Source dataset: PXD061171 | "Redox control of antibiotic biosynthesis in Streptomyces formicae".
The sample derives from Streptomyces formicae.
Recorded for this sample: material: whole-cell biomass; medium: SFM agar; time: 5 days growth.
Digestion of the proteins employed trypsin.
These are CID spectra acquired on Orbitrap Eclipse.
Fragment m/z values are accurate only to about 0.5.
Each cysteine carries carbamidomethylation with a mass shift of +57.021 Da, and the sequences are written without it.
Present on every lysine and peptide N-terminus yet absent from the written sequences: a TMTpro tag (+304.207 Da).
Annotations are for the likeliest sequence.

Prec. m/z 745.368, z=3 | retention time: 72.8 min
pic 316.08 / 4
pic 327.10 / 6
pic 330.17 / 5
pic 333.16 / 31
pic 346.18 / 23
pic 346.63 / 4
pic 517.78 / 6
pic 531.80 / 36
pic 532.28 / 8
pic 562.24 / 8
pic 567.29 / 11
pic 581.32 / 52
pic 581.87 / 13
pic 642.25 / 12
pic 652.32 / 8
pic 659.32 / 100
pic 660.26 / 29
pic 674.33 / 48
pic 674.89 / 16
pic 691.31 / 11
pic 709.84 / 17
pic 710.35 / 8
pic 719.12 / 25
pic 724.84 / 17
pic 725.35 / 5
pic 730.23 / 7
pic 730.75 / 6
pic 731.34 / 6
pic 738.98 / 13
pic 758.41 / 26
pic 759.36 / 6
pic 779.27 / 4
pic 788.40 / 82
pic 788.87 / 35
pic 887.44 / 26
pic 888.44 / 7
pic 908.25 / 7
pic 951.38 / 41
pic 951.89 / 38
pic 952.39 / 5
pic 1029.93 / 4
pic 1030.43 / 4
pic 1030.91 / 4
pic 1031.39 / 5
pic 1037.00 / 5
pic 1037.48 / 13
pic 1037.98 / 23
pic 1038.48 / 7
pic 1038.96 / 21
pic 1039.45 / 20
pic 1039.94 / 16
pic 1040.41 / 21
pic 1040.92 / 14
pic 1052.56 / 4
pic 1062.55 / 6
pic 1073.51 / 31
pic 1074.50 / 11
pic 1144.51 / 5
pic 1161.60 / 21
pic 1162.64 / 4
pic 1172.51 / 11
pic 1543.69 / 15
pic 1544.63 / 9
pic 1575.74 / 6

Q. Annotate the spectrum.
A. 316.08 (y3-NH3), 330.17 (y7²⁺), 333.16 (y3), 346.18 (b3²⁺), 531.80 (b6²⁺), 562.24 (y6), 581.32 (b7²⁺), 642.25 (y7-NH3), 659.32 (y7), 660.26 (y7 13C), 674.33 (b8²⁺), 691.31 (b3), 738.98 (b9²⁺), 758.41 (y8), 759.36 (y8 13C), 788.40 (b10²⁺), 887.44 (y9 or y16²⁺), 951.38 (b14²⁺), 1030.43 (b16²⁺), 1062.55 (b6), 1073.51 (y10), 1074.50 (y10 13C), 1144.51 (b7-NH3), 1161.60 (b7), 1162.64 (b7 13C), 1172.51 (y11), 1543.69 (y14), 1544.63 (y14 13C), 1575.74 (b10)

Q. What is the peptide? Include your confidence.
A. RDDGWQVWEVPGGDGTR (99%)

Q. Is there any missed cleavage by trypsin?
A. 1 left uncut: after R1.

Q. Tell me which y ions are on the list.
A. y3, y6, y7, y8, y10, y11 and y14.

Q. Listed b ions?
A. b3, b6, b7, b8, b9, b10, b14 and b16.